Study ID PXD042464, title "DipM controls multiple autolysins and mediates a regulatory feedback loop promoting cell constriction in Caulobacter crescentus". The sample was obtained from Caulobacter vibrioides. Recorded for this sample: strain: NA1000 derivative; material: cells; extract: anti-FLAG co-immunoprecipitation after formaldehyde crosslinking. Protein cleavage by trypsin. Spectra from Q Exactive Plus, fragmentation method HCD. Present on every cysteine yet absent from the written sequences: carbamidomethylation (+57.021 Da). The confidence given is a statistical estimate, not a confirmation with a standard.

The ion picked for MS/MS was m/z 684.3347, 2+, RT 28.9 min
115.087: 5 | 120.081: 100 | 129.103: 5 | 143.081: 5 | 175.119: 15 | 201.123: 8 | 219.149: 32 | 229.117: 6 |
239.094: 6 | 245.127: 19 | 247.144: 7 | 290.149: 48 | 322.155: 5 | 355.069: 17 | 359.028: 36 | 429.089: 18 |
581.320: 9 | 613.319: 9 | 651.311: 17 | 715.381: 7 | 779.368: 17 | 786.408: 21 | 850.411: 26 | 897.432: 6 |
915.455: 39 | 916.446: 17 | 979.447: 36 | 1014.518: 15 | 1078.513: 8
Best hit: AAFVEAQSELM(ox)R (very high, 99%)
Elemental formula: C58H94N16O20S
Theoretical neutral mass: 1366.6551 Da
Mass error: -0.2 ppm
Share of listed intensity explained: 74%
Cleavages seen: 8 of 11
Protein: Small ribosomal subunit protein bS20 (rpsT, B8GWW4)
Location: 49-60
Species: Caulobacter vibrioides
Order taken from the database: S8-L10
Fragment ions: a2 (115.087); imm(F) (120.081); b2 (143.081); y1 (175.119); internal VE-CO (201.123); internal FV-CO (219.149); internal VE (229.117); internal FV (247.144); b3 (290.149); y2 (322.155); y5 (651.311); y6 (779.368); y7-CH4SO (786.408); y7 (850.411); y8-CH4SO (915.455); y8 (979.447); y9-CH4SO (1014.518); y9 (1078.513)